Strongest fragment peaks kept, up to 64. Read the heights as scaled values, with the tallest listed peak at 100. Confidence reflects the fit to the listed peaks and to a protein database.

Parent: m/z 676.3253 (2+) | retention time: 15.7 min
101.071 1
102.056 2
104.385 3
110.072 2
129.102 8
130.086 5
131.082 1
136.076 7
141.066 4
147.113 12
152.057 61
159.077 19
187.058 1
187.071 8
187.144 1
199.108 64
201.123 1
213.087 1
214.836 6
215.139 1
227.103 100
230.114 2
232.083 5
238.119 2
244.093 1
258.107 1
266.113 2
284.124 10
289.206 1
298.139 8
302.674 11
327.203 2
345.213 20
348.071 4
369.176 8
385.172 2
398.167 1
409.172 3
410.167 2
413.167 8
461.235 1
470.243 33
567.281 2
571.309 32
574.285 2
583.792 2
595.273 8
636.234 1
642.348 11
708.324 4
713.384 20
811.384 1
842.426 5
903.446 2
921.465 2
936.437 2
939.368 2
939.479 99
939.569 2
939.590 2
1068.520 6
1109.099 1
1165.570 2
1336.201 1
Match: DAPEPEAAPEPTK
ID confidence: 0.99
PTMs: none; Bonds covered: 9 of 12; Neutral mass: 1350.636 Da
Fragment ions:
internal PE 227.103
y9 939.479
internal PT 199.108
y9^2 470.243
y5 571.309
y7 713.384
y3 345.213
a2 159.077
y1 147.113
y6 642.348
b3 284.124
internal PEPEAA 595.273
y1-18 129.102
internal PEAA 369.176
b2 187.071
internal APE 298.139
b4 413.167
y10 1068.520
y1-17 130.086
y8 842.426
y11 1165.570
a4 385.172
y9-18 921.465
immonium E 102.056
y11-18^2 574.285
y3-18 327.203
b3-18 266.113
y9-18^2 461.235

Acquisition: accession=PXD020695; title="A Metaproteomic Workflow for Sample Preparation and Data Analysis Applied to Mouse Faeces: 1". Methodological study of metaproteomics on mouse faeces, assessing sample preparation (with or without low speed centrifugation to remove debris) and data analysis strategies such as metagenome-derived versus single-organism databases and one- versus two-step searches. Metaproteome results are compared with metagenome taxonomy and function. Recorded for this sample: organism: mouse gut metagenome; material: faeces. The digest was prepared with trypsin. Instrument used: Q Exactive HF. Fragmentation used: HCD.